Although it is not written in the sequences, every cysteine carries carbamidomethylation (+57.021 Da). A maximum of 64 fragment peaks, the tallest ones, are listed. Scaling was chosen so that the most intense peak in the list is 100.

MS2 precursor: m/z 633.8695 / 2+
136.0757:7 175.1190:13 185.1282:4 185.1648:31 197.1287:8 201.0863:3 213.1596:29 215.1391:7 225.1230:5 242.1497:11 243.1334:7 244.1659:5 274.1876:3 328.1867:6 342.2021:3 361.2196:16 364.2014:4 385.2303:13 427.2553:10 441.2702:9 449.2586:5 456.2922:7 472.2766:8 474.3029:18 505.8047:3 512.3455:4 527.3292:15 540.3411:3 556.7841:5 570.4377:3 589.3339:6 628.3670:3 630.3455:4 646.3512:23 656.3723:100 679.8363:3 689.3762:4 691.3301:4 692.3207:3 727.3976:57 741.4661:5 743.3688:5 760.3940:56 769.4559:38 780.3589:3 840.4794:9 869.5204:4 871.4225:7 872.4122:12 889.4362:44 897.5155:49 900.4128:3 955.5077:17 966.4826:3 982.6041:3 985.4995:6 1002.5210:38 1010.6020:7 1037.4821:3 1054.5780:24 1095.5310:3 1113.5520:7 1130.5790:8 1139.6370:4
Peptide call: LVVDLPSAPEVK
Certainty: secure, 99%
Modifications: none | Precursor error: +1.1 ppm | From protein: DNA-directed RNA polymerase subunit beta' (rpoC2, P73334)
Fragment assignments: 185.1648 (a2), 213.1596 (b2), 328.1867 (int(VDL)), 364.2014 (y7++), 427.2553 (b4), 472.2766 (y4), 512.3455 (a5), 540.3411 (b5), 630.3455 (y6), 727.3976 (y7), 840.4794 (y8), 955.5077 (y9), 1054.5780 (y10)

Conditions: Biological source: Synechocystis sp. PCC 6803 substr. GT-S. Recorded for this sample: treatment: BS3 chemical cross-linking. Proteins were cut into peptides with trypsin. Run on Q Exactive HF.